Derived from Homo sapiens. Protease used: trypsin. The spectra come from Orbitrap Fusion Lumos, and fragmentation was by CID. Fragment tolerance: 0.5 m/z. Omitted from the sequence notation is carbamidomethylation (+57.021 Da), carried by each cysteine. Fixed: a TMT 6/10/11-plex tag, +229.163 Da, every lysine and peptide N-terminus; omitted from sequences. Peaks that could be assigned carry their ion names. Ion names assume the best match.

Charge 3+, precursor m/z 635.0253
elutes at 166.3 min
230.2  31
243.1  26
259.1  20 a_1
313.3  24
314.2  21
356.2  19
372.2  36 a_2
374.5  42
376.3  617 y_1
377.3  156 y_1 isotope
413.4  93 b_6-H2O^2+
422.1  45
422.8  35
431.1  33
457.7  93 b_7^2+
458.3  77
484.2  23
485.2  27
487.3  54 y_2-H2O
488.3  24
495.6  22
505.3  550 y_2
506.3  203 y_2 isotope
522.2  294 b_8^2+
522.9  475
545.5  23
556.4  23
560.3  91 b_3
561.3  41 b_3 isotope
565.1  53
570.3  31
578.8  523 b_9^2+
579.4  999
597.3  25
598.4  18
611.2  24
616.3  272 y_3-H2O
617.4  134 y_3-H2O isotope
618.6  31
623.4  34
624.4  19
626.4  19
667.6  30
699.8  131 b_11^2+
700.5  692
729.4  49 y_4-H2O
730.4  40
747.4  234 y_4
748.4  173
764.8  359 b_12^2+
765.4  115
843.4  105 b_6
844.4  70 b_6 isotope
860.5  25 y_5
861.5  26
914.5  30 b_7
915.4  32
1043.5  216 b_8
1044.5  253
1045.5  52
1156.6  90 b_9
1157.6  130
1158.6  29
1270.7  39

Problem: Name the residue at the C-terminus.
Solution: K, lysine.

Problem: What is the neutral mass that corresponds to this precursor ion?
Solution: 1902.054 Da, from (m/z − 1.00728) × 3.

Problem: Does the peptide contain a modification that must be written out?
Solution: None to report.

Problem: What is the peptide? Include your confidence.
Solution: GLCPSVAEIIEEK
Estimated probability: 99%

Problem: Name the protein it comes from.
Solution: Nesprin-2 (SYNE2, Q8WXH0), residues 5346 to 5358.

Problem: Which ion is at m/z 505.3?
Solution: m/z 505.3 is due to y_2, that is, the last 2 residues (EK), charge 1+.